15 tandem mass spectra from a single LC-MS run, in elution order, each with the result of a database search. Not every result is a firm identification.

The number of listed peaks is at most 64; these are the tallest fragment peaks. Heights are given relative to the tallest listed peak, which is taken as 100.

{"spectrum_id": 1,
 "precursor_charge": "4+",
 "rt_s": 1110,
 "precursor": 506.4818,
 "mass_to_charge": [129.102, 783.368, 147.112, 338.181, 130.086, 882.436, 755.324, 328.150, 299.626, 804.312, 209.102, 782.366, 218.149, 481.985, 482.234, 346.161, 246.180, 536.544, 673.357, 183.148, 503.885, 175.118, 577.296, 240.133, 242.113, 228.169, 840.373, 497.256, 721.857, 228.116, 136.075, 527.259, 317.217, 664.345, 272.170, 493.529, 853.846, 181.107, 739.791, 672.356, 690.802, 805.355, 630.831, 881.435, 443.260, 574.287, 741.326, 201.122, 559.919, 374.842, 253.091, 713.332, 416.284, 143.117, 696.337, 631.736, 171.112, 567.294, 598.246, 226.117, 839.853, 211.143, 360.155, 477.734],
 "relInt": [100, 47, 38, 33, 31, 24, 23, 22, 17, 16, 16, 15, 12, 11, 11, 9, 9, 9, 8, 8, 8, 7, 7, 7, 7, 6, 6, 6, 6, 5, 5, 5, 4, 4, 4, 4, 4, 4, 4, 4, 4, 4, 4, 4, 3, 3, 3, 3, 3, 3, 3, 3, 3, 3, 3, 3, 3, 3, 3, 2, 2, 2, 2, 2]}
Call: HAHHDLGRES[+79.9663]EEEVAVK
Match probability: 0.95
Elemental formula: C81H128N27O32P | Stretches of unproven order: H1-A2, L6-E12
Fragment assignments: 147.112 is y1 | 246.180 is y2 | 317.217 is y3 | 416.284 is y4 | 713.332 is y12++ | 559.919 is y14+++ | 209.102 is b2 | 346.161 is b3 | 242.113 is b4++ | 598.246 is b5 | 299.626 is b5++ | 739.791 is b12++ | 493.529 is b12+++ | 804.312 is b13++ | 536.544 is b13+++ | 853.846 is b14++ | 129.102 is y1-H2O | 130.086 is y1-NH3 | 228.169 is y2-H2O | 664.345 is y12-H3PO4++ | 721.857 is y13-H3PO4++ | 328.150 is b3-H2O | 690.802 is b12-H3PO4++ | 755.324 is b13-H3PO4++ | 840.373 is b15-H3PO4++ | 181.107 is a2 | 481.985 is precursor-H3PO4++++ | 143.117 is int LG-CO | 171.112 is int LG | 253.091 is int HD | 482.234 is precursor-H3PO4++++ iso1

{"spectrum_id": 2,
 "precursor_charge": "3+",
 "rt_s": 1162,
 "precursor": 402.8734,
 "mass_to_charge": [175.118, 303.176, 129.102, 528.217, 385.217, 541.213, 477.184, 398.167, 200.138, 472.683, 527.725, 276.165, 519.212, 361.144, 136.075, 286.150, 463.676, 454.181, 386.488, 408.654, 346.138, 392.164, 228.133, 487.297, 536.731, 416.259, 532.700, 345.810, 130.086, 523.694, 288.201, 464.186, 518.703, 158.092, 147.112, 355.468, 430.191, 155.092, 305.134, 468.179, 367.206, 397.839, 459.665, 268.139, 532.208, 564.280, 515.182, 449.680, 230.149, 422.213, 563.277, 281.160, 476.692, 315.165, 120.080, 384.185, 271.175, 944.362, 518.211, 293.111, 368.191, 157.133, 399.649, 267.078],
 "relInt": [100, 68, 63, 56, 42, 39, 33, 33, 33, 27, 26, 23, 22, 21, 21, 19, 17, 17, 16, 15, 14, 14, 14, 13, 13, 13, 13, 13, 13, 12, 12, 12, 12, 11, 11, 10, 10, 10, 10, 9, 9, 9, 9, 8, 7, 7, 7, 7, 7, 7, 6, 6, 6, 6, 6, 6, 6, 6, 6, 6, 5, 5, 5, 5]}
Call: TKYETD[-18.0106]AIQR
Match probability: 0.45
Other contenders: TKYET[-18.0106]DAIQR, probability 0.25; TKYE[-18.0106]TDAIQR, probability 0.10; something unlisted, probability 0.20
The site of the modification is ambiguous.
Fragment assignments for the first candidate: 175.118 is y1 | 303.176 is y2 | 416.259 is y3 | 487.297 is y4 | 230.149 is b2 | 158.092 is y1-NH3 | 286.150 is y2-NH3 | 136.075 is Y immonium

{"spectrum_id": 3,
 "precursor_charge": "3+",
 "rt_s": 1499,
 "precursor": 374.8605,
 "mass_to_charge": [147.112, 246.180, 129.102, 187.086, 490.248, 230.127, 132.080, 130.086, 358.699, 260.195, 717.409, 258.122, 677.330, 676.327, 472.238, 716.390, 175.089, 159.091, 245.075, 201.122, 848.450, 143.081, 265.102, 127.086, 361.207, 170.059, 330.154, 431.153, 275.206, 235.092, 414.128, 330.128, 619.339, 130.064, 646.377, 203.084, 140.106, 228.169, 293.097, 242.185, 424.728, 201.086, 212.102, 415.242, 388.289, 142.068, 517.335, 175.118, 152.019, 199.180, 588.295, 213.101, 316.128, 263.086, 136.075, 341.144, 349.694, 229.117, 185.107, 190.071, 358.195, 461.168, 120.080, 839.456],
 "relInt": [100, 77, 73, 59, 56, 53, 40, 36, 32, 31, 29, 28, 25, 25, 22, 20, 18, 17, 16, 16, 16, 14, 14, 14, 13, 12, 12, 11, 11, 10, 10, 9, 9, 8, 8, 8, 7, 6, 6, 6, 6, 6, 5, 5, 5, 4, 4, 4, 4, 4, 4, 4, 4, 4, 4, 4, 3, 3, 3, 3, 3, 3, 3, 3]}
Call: AAMMAEELKK selected as M+1
Match probability: 0.99
Elemental formula: C47H84N12O15S2 | Stretches of unproven order: none
Fragment assignments: 147.112 is y1 | 275.206 is y2 | 388.289 is y3 | 517.335 is y4 | 646.377 is y5 | 717.409 is y6 | 848.450 is y7 | 424.728 is y7++ | 490.248 is y8++ | 143.081 is b2 | 129.102 is y1-H2O | 130.086 is y1-NH3 | 330.128 is int AEE | 461.168 is int MAEE

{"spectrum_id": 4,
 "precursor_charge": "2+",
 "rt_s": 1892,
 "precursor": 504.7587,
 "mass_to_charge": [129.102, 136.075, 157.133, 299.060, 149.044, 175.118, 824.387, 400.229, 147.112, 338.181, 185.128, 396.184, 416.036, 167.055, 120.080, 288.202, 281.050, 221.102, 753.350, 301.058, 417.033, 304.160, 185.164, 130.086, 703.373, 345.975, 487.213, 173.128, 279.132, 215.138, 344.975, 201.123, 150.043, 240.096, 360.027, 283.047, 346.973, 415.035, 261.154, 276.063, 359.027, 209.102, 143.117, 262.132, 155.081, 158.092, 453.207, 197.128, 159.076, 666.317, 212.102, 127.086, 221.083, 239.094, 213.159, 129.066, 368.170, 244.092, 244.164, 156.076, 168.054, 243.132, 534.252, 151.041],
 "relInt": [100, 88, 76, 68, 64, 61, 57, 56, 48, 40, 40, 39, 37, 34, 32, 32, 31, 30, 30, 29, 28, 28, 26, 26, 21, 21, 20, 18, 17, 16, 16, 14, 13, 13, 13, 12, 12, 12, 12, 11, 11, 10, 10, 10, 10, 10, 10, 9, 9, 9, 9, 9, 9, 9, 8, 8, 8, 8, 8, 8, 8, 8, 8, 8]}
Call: ALASNVDYR
Match probability: 0.99
Elemental formula: C43H69N13O15 | Stretches of unproven order: A1-L2, N5-V6
Fragment assignments: 175.118 is y1 | 338.181 is y2 | 453.207 is y3 | 666.317 is y5 | 753.350 is y6 | 824.387 is y7 | 185.128 is b2 | 158.092 is y1-NH3 | 368.170 is y6-H2O++ | 157.133 is a2 | 136.075 is Y immonium

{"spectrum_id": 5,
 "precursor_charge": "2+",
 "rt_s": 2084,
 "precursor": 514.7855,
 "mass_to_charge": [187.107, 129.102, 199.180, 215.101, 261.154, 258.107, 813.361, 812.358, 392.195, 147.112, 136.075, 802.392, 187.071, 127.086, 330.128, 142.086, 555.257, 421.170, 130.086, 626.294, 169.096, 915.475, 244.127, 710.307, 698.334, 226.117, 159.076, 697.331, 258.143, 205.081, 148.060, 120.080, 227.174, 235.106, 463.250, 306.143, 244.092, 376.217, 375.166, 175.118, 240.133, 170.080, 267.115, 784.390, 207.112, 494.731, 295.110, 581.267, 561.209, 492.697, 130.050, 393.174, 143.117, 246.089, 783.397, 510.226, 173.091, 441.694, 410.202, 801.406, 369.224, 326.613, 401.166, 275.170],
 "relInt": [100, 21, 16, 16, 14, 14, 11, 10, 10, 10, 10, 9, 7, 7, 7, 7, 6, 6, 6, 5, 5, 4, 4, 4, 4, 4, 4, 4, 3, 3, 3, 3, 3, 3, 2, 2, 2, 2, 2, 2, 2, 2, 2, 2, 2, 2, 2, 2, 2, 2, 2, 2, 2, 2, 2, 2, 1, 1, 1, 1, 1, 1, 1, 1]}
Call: LIN[-17.0265]ELSTQK
Match probability: 0.40
Other contenders: something unlisted, probability 0.60
Fragment assignments: 147.112 is y1 | 275.170 is y2 | 376.217 is y3 | 463.250 is y4 | 802.392 is y7 | 915.475 is y8 | 227.174 is b2 | 129.102 is y1-H2O | 130.086 is y1-NH3 | 258.143 is y2-NH3 | 199.180 is a2

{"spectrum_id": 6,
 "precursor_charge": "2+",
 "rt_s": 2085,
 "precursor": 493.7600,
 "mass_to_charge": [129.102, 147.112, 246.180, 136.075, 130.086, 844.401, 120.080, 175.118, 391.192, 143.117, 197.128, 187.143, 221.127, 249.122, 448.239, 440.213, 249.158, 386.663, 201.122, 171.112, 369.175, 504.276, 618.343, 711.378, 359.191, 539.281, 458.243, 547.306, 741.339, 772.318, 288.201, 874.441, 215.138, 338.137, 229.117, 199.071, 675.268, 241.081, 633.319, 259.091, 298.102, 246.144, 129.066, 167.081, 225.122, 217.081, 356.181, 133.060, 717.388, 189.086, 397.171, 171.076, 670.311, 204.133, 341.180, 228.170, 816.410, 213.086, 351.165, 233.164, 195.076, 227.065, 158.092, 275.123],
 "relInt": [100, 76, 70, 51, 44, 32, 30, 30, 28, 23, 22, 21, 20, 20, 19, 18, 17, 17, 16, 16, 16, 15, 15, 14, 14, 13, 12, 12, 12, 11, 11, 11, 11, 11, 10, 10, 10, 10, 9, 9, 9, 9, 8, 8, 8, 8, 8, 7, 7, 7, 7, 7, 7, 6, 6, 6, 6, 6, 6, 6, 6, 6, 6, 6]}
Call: AVTD[-18.0106]AVSDVK
Match probability: 0.55
Other contenders: AVT[-18.0106]DAVSDVK, probability 0.30
The site of the modification is ambiguous.
Fragment assignments for the first candidate: 147.112 is y1 | 246.180 is y2 | 448.239 is y4 | 547.306 is y5 | 618.343 is y6 | 816.410 is y8 | 458.243 is y9++ | 171.112 is b2 | 369.175 is b4 | 440.213 is b5 | 539.281 is b6 | 741.339 is b8 | 129.102 is y1-H2O | 130.086 is y1-NH3 | 228.170 is y2-H2O | 351.165 is b4-H2O | 143.117 is a2 | 341.180 is a4

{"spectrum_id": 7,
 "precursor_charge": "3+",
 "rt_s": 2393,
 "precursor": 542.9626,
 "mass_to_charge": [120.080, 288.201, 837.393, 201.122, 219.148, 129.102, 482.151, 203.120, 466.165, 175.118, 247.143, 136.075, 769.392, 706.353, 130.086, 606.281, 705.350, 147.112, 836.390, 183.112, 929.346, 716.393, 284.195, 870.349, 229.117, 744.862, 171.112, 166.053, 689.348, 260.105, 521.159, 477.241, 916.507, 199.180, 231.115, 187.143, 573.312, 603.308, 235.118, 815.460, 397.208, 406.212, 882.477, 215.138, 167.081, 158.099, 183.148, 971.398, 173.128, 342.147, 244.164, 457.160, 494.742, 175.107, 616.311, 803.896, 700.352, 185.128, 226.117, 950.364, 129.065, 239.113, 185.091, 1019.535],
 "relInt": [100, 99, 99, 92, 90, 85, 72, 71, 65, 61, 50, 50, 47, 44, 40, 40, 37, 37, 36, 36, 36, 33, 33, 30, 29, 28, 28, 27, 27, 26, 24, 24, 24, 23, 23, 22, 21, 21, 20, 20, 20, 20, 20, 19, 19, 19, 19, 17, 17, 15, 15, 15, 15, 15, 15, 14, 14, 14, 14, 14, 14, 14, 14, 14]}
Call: HPLPQHTVLAEDLR selected as M+1
Match probability: 0.99
Elemental formula: C72H116N22O21 | Stretches of unproven order: H1-P2, L3-Q5, A10-D12
Fragment assignments: 175.118 is y1 | 288.201 is y2 | 603.308 is y5 | 716.393 is y6 | 815.460 is y7 | 916.507 is y8 | 235.118 is b2 | 573.312 is b5 | 406.212 is b7++ | 397.208 is b7-H2O++

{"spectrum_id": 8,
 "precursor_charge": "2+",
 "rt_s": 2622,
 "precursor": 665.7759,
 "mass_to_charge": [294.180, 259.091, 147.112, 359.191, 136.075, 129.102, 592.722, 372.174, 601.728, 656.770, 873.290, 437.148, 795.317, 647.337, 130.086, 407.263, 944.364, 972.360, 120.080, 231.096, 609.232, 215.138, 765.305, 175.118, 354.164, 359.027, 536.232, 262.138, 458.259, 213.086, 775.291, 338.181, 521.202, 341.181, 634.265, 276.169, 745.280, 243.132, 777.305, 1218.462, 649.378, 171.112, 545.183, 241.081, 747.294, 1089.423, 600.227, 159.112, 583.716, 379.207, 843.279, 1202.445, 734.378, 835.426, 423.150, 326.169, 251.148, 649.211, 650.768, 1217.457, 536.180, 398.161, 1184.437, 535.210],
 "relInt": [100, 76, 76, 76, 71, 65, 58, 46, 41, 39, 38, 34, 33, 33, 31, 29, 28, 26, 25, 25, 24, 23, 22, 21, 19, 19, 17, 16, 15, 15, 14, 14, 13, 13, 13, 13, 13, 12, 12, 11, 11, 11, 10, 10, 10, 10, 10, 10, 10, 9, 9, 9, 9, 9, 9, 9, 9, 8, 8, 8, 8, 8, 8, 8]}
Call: IGYSDPSDVPDK, carrying a calcium ion in place of two protons (+37.947 Da) at an undetermined site
Match probability: 0.90
Fragment assignments: 147.112 is y1 | 262.138 is y2 | 359.191 is y3 | 458.259 is y4 | 795.317 is y7 | 398.161 is y7++ | 1217.457 is y11 | 609.232 is y11++ | 171.112 is b2 | 536.232 is b5 | 873.290 is b8 | 972.360 is b9 | 1184.437 is b11 | 129.102 is y1-H2O | 130.086 is y1-NH3 | 341.181 is y3-H2O | 777.305 is y7-H2O | 600.227 is y11-H2O++ | 944.364 is a9 | 656.770 is precursor-H2O++ | 423.150 is int GYSD | 649.211 is int PSD[+37.9469]VPD | 136.075 is Y immonium | 1218.462 is y11 iso1

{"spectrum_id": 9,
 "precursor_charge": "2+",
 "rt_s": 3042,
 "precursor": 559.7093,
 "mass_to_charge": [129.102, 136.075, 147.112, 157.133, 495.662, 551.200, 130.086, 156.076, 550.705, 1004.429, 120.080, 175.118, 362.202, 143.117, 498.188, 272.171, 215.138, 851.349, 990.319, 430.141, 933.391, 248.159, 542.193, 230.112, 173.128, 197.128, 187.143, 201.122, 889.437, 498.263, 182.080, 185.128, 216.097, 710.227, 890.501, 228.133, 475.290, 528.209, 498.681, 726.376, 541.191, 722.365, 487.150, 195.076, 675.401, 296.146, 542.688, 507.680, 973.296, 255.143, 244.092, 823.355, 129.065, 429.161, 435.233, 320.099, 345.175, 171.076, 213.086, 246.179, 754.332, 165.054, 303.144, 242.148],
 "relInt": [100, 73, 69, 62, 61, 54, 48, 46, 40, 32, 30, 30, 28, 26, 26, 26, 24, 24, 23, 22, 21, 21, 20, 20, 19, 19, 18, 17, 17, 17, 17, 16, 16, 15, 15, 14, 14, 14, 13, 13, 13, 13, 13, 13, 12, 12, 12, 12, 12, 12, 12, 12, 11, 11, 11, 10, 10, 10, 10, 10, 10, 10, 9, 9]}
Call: no reliable match

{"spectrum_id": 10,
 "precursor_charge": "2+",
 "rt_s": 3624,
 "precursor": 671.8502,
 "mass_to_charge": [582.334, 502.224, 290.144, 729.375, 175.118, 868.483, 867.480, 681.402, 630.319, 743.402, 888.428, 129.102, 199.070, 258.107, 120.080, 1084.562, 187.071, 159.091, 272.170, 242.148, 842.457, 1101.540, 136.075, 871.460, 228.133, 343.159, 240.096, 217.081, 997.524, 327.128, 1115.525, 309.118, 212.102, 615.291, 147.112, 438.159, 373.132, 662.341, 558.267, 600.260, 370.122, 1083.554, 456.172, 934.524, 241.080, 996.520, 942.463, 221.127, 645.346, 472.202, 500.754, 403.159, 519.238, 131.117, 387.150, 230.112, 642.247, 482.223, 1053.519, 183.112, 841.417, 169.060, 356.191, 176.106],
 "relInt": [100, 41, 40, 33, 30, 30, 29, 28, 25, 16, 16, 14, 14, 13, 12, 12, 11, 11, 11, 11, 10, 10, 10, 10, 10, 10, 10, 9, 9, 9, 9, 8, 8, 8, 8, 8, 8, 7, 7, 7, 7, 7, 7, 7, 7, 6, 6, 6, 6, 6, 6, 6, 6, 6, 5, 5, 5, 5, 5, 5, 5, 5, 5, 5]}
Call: QEEILPLDQEK selected as M+1
Match probability: 0.99
Elemental formula: C58H96N14O22 | Stretches of unproven order: Q1-E2, P6-L7, D8-E10
Fragment assignments: 147.112 is y1 | 519.238 is y4 | 729.375 is y6 | 842.457 is y7 | 258.107 is b2 | 387.150 is b3 | 129.102 is y1-H2O | 615.291 is y5-NH3 | 240.096 is b2-H2O | 241.080 is b2-NH3 | 370.122 is b3-NH3 | 482.223 is b4-H2O | 230.112 is a2 | 662.341 is precursor-H2O++ | 373.132 is int DQE

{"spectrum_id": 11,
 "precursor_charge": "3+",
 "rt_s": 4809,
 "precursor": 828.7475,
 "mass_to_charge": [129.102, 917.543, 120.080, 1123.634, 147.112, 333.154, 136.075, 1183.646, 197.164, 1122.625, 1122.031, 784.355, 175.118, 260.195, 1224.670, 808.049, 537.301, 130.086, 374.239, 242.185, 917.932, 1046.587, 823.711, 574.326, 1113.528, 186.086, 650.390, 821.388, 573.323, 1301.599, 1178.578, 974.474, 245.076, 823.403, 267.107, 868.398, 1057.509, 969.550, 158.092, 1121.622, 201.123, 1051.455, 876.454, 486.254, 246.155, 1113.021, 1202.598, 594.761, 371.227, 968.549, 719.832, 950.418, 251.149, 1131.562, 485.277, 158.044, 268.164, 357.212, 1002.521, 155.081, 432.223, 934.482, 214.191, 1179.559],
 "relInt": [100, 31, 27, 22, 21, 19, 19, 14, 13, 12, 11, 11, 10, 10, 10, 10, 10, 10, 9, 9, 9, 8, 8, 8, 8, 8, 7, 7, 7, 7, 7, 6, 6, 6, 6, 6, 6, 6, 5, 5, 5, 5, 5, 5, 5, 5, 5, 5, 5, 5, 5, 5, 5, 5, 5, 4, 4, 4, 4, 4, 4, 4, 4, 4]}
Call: KIEDMAMMTHLHEPAVLYNLK
Match probability: 0.99
Elemental formula: C110H178N28O31S3 | Stretches of unproven order: A6-M8, P14-A15
Fragment assignments: 147.112 is y1 | 260.195 is y2 | 374.239 is y3 | 537.301 is y4 | 650.390 is y5 | 917.543 is y8 | 1046.587 is y9 | 1183.646 is y10 | 934.482 is y16++ | 1057.509 is y18++ | 1122.031 is y19++ | 1178.578 is y20++ | 242.185 is b2 | 371.227 is b3 | 486.254 is b4 | 950.418 is b8 | 1051.455 is b9 | 594.761 is b10++ | 1301.599 is b11 | 719.832 is b12++ | 784.355 is b13++ | 868.398 is b15++ | 917.932 is b16++ | 974.474 is b17++ | 1113.021 is b19++ | 129.102 is y1-H2O | 130.086 is y1-NH3 | 357.212 is y3-NH3 | 1113.528 is y19-NH3++ | 214.191 is a2 | 245.076 is int ED | 251.149 is int HL | 267.107 is int HE | 268.164 is int PAV | 136.075 is Y immonium

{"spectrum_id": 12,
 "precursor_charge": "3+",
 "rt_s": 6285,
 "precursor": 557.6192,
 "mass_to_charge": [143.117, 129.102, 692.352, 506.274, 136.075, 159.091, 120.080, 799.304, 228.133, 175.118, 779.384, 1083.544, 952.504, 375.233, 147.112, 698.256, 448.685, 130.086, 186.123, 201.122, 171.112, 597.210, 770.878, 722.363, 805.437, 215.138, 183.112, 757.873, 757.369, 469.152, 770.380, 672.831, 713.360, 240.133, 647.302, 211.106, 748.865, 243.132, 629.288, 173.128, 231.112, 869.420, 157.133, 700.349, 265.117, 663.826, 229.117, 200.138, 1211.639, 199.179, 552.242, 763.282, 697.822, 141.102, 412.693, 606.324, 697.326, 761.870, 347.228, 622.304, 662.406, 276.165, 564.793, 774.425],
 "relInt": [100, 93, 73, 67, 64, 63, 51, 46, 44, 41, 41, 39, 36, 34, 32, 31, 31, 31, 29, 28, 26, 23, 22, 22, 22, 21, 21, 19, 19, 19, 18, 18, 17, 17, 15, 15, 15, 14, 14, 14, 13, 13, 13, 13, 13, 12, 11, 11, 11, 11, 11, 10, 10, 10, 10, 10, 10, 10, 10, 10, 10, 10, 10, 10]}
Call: INVTDSLDLTTLSIK with a calcium ion in place of two protons (+37.947 Da) (unlocalised)
Match probability: 0.90
Fragment assignments: 147.112 is y1 | 347.228 is y3 | 662.406 is y6 | 564.793 is y10++ | 622.304 is y11++ | 672.831 is y12++ | 722.363 is y13++ | 779.384 is y14++ | 228.133 is b2 | 129.102 is y1-H2O | 130.086 is y1-NH3 | 663.826 is y12-H2O++ | 713.360 is y13-H2O++ | 770.380 is y14-H2O++ | 770.878 is y14-NH3++ | 211.106 is b2-NH3 | 200.138 is a2

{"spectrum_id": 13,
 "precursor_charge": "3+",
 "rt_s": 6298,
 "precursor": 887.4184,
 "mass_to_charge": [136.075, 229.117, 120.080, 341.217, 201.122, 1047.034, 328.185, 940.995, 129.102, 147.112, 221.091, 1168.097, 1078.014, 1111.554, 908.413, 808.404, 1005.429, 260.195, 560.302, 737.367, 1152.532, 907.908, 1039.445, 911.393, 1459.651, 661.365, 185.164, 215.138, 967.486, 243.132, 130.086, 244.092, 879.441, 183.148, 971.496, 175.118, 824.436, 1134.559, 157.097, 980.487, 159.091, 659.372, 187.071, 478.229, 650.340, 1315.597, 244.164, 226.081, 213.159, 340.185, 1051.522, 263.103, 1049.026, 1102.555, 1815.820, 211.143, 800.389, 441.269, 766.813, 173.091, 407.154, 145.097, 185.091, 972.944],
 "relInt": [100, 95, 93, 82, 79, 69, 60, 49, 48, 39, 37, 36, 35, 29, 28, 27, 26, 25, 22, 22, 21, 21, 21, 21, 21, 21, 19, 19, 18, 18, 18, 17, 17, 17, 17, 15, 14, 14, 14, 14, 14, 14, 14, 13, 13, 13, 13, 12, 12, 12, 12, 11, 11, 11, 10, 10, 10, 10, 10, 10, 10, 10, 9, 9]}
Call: YGVGEPLESEPVLAVDPYGPPDPPK with a calcium ion in place of two protons (+37.947 Da); the site is not settled
Match probability: 0.40
Other contenders: something unlisted, probability 0.60
Fragment assignments: 147.112 is y1 | 244.164 is y2 | 341.217 is y3 | 650.340 is y6 | 967.486 is y9 | 800.389 is y15++ | 972.944 is y18++ | 1078.014 is y20++ | 221.091 is b2 | 129.102 is y1-H2O | 130.086 is y1-NH3 | 340.185 is int EPL | 136.075 is Y immonium

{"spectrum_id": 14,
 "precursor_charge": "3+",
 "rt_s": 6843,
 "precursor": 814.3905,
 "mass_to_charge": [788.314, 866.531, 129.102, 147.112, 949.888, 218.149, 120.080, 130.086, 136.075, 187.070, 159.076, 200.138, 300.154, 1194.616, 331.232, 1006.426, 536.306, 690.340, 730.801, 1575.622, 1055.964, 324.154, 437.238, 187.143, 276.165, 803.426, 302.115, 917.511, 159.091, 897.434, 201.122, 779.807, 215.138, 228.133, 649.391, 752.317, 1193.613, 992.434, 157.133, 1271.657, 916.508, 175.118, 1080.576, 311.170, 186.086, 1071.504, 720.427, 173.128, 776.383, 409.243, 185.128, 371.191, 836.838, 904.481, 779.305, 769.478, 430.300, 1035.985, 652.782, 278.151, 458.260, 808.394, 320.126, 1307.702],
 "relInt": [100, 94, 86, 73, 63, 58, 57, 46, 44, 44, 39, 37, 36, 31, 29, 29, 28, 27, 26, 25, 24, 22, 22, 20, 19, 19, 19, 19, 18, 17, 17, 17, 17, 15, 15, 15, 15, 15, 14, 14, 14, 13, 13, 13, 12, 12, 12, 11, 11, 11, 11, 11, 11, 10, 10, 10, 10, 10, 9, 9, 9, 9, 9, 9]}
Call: DALANYPNFTSVEDPPEIVLAK, carrying a potassium ion in place of a proton (+37.956 Da) at an undetermined site
Match probability: 0.40
Other contenders: something unlisted, probability 0.60
Fragment assignments: 147.112 is y1 | 218.149 is y2 | 331.232 is y3 | 430.300 is y4 | 769.478 is y7 | 866.531 is y8 | 897.434 is y16++ | 1035.985 is y18++ | 1071.504 is y19++ | 187.070 is b2 | 300.154 is b3 | 371.191 is b4 | 1575.622 is b14 | 129.102 is y1-H2O | 130.086 is y1-NH3 | 200.138 is y2-H2O | 201.122 is y2-NH3 | 159.076 is a2 | 157.133 is int AL-CO | 185.128 is int AL | 186.086 is int AN | 324.154 is int PPE | 437.238 is int PPEI | 536.306 is int PPEIV | 649.391 is int PPEIVL | 120.080 is F immonium | 136.075 is Y immonium

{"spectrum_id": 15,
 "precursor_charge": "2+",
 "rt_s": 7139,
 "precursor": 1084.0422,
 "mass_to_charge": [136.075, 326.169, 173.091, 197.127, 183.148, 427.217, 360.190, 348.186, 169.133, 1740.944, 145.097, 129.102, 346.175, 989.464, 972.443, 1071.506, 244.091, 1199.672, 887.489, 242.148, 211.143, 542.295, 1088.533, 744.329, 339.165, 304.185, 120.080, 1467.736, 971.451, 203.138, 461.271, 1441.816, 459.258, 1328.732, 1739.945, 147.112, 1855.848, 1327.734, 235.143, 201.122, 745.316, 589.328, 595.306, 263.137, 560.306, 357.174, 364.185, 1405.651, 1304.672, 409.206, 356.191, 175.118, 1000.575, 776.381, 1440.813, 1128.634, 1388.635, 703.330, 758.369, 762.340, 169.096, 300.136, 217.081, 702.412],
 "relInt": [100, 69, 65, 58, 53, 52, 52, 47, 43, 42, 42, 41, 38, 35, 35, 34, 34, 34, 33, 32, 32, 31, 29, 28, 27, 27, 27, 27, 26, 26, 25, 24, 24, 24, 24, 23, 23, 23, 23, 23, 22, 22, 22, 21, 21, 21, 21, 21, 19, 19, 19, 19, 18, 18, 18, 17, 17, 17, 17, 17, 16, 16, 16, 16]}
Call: ENLQNYNLVTDTPVYVTAL
Match probability: 0.90
Elemental formula: C97H151N23O33 | Stretches of unproven order: E1-N2, Q4-Y6, N7-L8, T10-T12, P13-V16, A18-L19
Fragment assignments: 203.138 is y2 | 304.185 is y3 | 244.091 is b2 | 357.174 is b3 | 762.340 is b6 | 989.464 is b8 | 1088.533 is b9 | 1405.651 is b12 | 339.165 is b3-H2O | 744.329 is b6-H2O | 745.316 is b6-NH3 | 971.451 is b8-H2O | 972.443 is b8-NH3 | 1071.506 is b9-NH3 | 1388.635 is b12-NH3 | 346.175 is int YVT-H2O | 356.191 is int NLQ | 360.190 is int PVY | 364.185 is int YVT | 459.258 is int PVYV | 560.306 is int PVYVT | 136.075 is Y immonium

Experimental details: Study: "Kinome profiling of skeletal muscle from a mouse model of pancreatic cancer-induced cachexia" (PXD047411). The sample was obtained from Mus musculus. The study examines how pancreatic cancer-induced cachexia changes the active kinome of skeletal muscle. Mice received orthotopic pancreatic cancer cells or a sham surgery. Quadriceps muscle was collected when tumour-bearing mice showed cachexia and was profiled by kinase inhibitor bead enrichment and LC-MS/MS. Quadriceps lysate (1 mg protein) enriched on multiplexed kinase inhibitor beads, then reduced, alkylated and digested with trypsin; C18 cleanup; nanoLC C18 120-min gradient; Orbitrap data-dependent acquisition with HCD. Conditions of this sample: strain: C57BL/6J; material: quadriceps muscle; extract: multiplexed kinase inhibitor bead enrichment. enzyme=trypsin. The instrument was Q Exactive HF, and the fragmentation method was HCD.